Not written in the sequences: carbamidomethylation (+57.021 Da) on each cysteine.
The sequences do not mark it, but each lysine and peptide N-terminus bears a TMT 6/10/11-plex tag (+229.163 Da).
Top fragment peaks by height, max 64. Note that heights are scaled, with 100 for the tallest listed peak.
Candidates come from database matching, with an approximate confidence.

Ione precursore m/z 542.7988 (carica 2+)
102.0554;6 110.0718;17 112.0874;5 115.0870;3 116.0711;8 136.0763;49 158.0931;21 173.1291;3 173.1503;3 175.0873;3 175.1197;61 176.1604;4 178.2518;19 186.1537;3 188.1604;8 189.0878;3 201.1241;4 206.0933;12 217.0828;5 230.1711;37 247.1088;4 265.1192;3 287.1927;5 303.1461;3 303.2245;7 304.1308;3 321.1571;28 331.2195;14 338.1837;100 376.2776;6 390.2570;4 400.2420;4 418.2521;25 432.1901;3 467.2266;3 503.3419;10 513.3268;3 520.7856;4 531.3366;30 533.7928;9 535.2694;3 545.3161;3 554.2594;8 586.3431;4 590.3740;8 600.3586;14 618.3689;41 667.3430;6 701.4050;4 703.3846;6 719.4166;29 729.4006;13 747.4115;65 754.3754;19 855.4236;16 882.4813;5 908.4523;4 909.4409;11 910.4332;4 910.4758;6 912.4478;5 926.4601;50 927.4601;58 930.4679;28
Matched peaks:
175.1197  y1
338.1837  y2
467.2266  y3
554.2594  y4
667.3430  y5
754.3754  y6
331.2195  b1
418.2521  b2
531.3366  b3
618.3689  b4
747.4115  b5
910.4758  b6
158.0931  y1-NH3
321.1571  y2-NH3
400.2420  b2-H2O
513.3268  b3-H2O
600.3586  b4-H2O
729.4006  b5-H2O
303.2245  a1
390.2570  a2
503.3419  a3
590.3740  a4
719.4166  a5
882.4813  a6
533.7928  precursor-H2O++
173.1291  internal-SL-CO
189.0878  internal-SE-CO
201.1241  internal-SL
217.0828  internal-SE
102.0554  immonium E
112.0874  immonium R-NH3
136.0763  immonium Y
230.1711  cleaved tag
Sequences that fit:
1. TSLSEYR | 99%
Molecular formula: C44[13C]4H78N11[15N]O16
Calculated mass: 1083.5763 Da
Precursor mass error: +6.2 ppm
Share of listed intensity explained: 68%
Bonds covered: 6 of 6
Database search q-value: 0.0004
Protein: DNA gyrase subunit A (gyrA, B8FXX1)
Order not shown by the fragments: none

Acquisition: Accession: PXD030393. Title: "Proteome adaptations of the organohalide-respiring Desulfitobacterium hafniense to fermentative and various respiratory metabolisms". Species sampled: Desulfitobacterium hafniense DCB-2. The sample: strain: DCB-2; material: cells; extract: OFF-Gel peptide fraction; fraction: 04. Proteins were subjected to digestion with trypsin. How were the spectra acquired? On Orbitrap Fusion Lumos, using HCD.